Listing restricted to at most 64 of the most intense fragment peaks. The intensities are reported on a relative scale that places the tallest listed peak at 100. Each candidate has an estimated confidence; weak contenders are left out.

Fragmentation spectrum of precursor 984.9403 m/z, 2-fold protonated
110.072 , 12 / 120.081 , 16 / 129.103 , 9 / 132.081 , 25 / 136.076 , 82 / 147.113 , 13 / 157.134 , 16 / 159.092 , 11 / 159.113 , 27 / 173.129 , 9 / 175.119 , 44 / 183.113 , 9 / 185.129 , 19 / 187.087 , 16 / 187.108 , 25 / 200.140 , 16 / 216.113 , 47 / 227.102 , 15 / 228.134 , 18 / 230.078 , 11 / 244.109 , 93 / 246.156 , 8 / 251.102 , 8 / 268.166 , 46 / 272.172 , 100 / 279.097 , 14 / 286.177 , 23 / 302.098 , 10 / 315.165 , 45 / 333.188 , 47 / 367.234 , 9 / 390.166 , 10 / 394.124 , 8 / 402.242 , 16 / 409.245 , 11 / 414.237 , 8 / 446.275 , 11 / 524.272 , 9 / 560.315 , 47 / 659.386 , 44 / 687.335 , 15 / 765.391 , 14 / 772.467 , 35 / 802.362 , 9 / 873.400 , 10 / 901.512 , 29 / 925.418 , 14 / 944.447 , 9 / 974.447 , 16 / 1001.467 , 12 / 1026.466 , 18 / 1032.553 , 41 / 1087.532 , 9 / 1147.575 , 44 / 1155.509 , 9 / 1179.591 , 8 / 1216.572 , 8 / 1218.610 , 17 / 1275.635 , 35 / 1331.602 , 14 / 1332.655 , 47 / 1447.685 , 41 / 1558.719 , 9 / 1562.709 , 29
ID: GWYDN(deam)GGADMEIVNISAR
How sure: 99%
Other possibilities: none in contention
Mods: deamidation on N5
Chemical formula: C84H125N23O30S
Residues whose order the peaks leave open: G1-W2
Marked peaks: 136.076 = Y immonium | 159.092 = W immonium | 175.119 = y1 | 200.140 = internal NI-CO | 216.113 = a2 | 228.134 = internal NI | 230.078 = internal N(deam)GG | 244.109 = b2 | 246.156 = y2 | 251.102 = internal YD-CO | 279.097 = internal YD | 315.165 = internal NIS | 333.188 = y3 | 394.124 = internal YDN(deam) | 414.237 = internal VNIS | 446.275 = y4 | 560.315 = y5 | 659.386 = y6 | 772.467 = y7 | 901.512 = y8 | 1032.553 = y9 | 1147.575 = y10 | 1218.610 = y11 | 1275.635 = y12 | 1332.655 = y13 | 1447.685 = y14 | 1562.709 = y15

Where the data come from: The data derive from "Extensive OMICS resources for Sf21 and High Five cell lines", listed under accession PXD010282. Organisms in this study: Spodoptera frugiperda and Trichoplusia ni. The sample: strain: Sf21; material: cells; extract: tryptic peptides, high pH reversed-phase prefractionated; method: MaxQuant Andromeda peak list, HCD FTMS. The protease here was trypsin. Fragment m/z values are singly charged equivalents where a charge could be assigned, and as recorded otherwise.